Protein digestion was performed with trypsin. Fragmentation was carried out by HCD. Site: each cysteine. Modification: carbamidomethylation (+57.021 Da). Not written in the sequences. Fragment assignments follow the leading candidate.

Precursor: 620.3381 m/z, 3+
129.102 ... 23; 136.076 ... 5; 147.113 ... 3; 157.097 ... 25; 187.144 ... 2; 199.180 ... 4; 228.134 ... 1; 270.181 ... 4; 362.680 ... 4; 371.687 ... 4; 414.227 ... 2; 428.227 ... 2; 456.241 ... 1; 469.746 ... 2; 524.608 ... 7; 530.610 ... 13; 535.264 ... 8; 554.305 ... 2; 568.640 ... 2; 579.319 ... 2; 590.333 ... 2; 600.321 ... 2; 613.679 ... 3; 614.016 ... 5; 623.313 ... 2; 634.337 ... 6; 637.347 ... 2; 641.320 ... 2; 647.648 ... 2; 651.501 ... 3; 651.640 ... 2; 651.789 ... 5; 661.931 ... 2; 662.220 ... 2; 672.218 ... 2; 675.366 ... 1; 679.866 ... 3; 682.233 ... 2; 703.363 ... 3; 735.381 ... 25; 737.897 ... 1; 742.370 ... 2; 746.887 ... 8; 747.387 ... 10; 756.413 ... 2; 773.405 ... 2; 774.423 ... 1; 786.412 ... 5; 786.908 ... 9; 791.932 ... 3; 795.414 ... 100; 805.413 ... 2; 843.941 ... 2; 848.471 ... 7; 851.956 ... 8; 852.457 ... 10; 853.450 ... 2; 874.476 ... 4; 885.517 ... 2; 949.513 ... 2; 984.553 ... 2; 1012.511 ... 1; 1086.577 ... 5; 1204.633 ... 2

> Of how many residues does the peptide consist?
It has 15 residues.

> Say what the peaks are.
a1 129.102, imm(Y) 136.076, b1 157.097, b2 270.181, y13³⁺ 530.610, y4 535.264, b9-NH3²⁺ 554.305, y5 634.337, y6 735.381, y12²⁺ 746.887, y12²⁺ isotope 747.387, y13-NH3²⁺ 786.908, y13²⁺ 795.414, y7 848.471, y14²⁺ 851.956, y14²⁺ isotope 852.457, y8 949.513, y9 1086.577

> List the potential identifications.
(+43.01)-LLPSYRHTITVSCLR
Assignment confidence: 99%